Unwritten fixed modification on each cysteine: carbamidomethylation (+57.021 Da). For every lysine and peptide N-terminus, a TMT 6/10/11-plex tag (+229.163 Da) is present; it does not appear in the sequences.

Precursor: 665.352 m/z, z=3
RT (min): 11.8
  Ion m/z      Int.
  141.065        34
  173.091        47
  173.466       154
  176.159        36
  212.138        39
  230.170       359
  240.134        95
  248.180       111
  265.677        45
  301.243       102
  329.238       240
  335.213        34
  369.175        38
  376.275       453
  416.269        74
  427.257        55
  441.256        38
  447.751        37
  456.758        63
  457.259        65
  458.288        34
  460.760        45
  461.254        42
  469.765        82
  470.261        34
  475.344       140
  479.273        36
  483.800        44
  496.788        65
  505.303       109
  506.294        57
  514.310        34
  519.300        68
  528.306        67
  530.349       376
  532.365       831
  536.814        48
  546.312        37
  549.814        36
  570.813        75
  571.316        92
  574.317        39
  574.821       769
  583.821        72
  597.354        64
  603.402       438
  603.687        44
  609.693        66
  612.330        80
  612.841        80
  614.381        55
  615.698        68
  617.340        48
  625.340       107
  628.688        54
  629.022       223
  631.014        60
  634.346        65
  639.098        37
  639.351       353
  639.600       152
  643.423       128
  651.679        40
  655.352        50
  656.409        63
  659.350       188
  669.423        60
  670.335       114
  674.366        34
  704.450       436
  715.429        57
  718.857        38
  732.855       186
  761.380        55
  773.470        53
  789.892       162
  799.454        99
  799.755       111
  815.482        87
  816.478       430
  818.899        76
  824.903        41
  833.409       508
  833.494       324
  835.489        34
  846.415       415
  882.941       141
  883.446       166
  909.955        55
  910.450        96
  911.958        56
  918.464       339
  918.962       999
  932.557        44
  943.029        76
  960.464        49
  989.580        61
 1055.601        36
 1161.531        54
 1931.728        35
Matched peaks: y10++ (574.821); y17++ (833.409); y1 (376.275); b8 (846.415); y3 (530.349); tag ion (230.170); b1 (329.238); parent-H2O+++ (659.350); b15++ (732.855); y16++ (789.892); a1 (301.243); b2 (416.269); y4-NH3 (669.423); y15++ (761.380); b13 (1161.531); b10 (960.464); b5 (617.340); y3++ (265.677); y17-NH3++ (824.903); y9++ (546.312); b6 (674.366); y4-NH3++ (335.213)
Possible identities:
  VSGSGGGDGGSGGFRPGK (99%)
PTMs: only the fixed ones; Theoretical neutral mass: 1993.0383 Da; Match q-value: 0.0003; Source protein: Type 1 phosphatases regulator (CTHT_0008740, G0S049); Location: 155-172; Species: Chaetomium thermophilum; Observed mass: 1993.034 Da

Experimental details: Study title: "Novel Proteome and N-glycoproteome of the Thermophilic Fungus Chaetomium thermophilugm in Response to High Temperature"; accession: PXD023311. In terms of species, the sample is from Thermochaetoides thermophila. Sample conditions: strain: CGMCC 3.17990; material: mycelium; medium: CCM medium; time: 3 days growth; temperature: 30, 50 and 55 °C mixed in one TMT set; fraction: 13. The digesting enzyme was trypsin. Instrument used: Q Exactive Plus. Fragmentation used: HCD.